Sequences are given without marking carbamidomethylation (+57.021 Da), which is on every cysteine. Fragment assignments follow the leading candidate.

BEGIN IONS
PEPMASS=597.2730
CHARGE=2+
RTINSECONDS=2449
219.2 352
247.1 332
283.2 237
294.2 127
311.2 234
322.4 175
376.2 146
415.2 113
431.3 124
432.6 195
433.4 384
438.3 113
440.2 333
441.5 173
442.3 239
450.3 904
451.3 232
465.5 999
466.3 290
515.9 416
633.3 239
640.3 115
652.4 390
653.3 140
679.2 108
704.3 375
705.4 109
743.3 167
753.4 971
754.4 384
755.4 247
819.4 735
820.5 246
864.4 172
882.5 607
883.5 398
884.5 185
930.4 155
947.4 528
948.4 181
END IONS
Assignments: y2 (294.2) | y3 (431.3) | y5 (633.3) | y6 (704.3) | y7 (819.4) | y8 (947.4) | b2 (247.1) | y8-NH3 (930.4) | a2 (219.2) | y6 M+1 (705.4) | y7 M+1 (820.5) | y8 M+1 (948.4)
Best match: VFQDAMAHM[+15.9949]K (confidence 0.75) / M[+15.9949]YETSDFRK via the M+1 peak (confidence 0.10) / VFQDAM[+15.9949]AHMK (confidence 0.10)
Source protein: Phosphate-specific transport system accessory protein PhoU (B9G79_13525, A0A1Z3NAQ3); Organism: Bdellovibrio bacteriovorus; Measured neutral mass: 1192.531 Da

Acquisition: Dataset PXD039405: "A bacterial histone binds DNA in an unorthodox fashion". For digestion, trypsin was used. Acquired with CID fragmentation. The fragment scans are low resolution (about ±0.5 m/z).